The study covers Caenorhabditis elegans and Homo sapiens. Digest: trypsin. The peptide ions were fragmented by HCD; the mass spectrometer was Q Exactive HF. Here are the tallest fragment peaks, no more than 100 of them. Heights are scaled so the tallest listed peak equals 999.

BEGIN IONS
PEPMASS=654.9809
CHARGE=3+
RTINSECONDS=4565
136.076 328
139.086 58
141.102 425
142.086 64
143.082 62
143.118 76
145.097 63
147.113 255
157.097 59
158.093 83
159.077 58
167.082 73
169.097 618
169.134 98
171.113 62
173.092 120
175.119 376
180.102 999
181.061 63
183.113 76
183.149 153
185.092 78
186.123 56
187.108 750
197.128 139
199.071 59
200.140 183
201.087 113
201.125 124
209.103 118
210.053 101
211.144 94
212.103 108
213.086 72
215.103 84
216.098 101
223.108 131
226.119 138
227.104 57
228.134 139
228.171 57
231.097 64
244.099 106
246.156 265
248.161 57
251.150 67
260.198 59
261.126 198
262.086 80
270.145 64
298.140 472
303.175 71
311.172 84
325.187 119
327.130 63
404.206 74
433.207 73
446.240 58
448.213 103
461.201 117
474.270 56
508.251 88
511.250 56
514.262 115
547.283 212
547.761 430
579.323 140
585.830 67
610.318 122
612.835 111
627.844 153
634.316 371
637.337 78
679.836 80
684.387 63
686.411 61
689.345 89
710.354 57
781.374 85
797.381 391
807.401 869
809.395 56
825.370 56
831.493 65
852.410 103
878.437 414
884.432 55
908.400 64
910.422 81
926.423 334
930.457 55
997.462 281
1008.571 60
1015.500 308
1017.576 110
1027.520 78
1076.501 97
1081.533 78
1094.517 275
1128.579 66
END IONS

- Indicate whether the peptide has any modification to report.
  Yes, it bears oxidation on M2.

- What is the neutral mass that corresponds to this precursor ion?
  Neutral mass: 1961.921 Da; formula: (m/z − 1.00728) × 3.

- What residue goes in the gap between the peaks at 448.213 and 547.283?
  Peak-to-peak difference 99.070; matches valine (V), residue mass 99.068.

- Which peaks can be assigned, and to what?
  175.119 y1 +R; 448.213 y4 +SGE; 547.283 y5 +V; 710.354 y6 +Y; 807.401 y7 +P; 404.206 y7²⁺; 878.437 y8 +A; 1015.500 y9 +H; 508.251 y9²⁺; 1128.579 y10 +I; 679.836 y12²⁺ +TE; 261.126 b2 +IM(+15.99); 158.093 y1-NH3; 216.098 y4-NH3²⁺; 197.128 b2-CH4SO; 311.172 b3-CH4SO; 884.432 b8-CH4SO; 136.076 immonium Y

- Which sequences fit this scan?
  IM(+15.99)NTETEIHAPYVSGER
Reliability: 0.99
Competing matches: none close

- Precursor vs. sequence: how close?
  Theoretical m/z = 654.9790, thus error = +2.8 ppm.

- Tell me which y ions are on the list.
  y1, y4, y5, y6, y7, y8, y9, y10 and y12.

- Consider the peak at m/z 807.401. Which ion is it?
  The annotation at m/z 807.401 is y7, which stands for the last 7 residues (PYVSGER), charge 1+.